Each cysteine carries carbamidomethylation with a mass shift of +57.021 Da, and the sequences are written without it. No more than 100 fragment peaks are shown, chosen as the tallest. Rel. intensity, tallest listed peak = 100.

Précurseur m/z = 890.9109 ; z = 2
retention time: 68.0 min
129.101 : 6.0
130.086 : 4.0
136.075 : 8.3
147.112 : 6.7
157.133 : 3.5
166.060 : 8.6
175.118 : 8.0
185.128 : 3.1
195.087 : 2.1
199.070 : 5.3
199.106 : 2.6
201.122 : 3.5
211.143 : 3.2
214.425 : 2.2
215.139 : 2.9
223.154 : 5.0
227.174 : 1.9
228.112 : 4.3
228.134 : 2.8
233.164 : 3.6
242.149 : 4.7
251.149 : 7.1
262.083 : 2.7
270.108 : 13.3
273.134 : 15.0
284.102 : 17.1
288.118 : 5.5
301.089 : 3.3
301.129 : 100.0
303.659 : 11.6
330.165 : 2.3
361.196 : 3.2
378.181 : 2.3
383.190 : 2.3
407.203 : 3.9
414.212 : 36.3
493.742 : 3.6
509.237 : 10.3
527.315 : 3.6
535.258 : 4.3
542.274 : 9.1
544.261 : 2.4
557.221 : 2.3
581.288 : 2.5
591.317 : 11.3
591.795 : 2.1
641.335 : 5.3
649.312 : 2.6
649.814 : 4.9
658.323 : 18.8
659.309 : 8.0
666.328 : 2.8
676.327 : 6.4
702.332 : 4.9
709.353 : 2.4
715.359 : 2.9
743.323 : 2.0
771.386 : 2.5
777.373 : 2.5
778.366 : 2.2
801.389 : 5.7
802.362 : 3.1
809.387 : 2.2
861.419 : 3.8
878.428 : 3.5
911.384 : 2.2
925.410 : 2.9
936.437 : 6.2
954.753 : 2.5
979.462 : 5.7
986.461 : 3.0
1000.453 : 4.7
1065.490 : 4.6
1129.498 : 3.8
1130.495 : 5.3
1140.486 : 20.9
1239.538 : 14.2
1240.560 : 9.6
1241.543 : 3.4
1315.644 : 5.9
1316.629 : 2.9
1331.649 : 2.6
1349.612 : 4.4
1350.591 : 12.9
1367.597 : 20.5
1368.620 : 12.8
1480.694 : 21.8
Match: unknown

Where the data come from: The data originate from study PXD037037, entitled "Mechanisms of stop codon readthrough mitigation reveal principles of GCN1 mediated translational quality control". The study covers Caenorhabditis elegans and Homo sapiens. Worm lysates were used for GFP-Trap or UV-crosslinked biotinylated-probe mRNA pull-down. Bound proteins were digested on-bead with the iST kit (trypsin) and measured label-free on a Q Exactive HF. The digesting enzyme was trypsin. Note that the data were acquired on Q Exactive HF with HCD fragmentation.